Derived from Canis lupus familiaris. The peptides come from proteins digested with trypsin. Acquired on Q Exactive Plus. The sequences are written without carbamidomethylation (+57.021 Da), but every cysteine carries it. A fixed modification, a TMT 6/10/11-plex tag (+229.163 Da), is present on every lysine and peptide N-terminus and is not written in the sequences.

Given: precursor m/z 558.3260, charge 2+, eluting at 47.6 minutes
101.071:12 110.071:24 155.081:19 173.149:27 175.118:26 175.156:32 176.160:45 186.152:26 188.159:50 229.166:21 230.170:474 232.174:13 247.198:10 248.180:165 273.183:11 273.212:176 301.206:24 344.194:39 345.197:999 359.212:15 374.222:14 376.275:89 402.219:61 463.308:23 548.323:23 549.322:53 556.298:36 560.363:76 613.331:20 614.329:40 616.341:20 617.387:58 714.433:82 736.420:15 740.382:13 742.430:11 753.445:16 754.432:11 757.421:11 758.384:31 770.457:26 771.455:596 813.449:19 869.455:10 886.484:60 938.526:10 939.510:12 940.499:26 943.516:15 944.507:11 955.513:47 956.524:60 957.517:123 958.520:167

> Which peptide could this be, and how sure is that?
N[Deamidated]GPGPSK
Confidence: confident

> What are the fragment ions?
y1 +K (376.275); y2 +S (463.308); y3 +P (560.363); y4 +G (617.387); y5 +P (714.433); y6 +G (771.455); b1 +N[Deamidated] (345.197); b2 +G (402.219); b4 +PG (556.298); b6 +PS (740.382); y6-H2O (753.445); y6-NH3 (754.432); a2 (374.222); precursor-H2O++ (549.322); int. GP (155.081); tag ion (230.170)

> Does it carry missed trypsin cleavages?
It has none.